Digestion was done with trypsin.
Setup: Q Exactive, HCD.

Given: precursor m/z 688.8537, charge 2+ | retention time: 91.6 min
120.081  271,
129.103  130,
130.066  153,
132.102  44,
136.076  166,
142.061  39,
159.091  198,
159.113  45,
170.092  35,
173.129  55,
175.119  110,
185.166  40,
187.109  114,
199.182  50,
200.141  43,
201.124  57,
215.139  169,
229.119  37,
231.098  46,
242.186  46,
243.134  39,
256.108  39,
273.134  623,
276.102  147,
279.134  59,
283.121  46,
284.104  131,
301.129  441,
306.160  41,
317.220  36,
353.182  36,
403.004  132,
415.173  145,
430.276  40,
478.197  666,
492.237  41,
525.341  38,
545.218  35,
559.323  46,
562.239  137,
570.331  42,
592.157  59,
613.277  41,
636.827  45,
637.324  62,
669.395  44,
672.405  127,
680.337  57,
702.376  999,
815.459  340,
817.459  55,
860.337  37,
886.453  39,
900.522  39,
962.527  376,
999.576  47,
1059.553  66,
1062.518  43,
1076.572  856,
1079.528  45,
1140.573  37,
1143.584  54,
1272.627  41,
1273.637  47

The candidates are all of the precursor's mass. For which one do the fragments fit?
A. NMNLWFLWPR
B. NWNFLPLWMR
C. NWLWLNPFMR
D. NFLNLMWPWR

B
The counts of b and y ions that match are 1 for A, 10 for B, 4 for C and 1 for D.

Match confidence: 99%
Fragment matches: {"702.38": "y5", "1076.57": "y8", "273.13": "a2", "301.13": "b2", "962.53": "y7", "815.46": "y6", "120.08": "imm(F)", "159.09": "imm(W)", "415.17": "b3", "562.24": "b4", "284.10": "b2-NH3", "175.12": "y1", "1059.55": "y8-NH3", "680.34": "precursor-NH3^2", "283.12": "b2-H2O", "306.16": "y2", "492.24": "y3", "545.22": "b4-NH3"}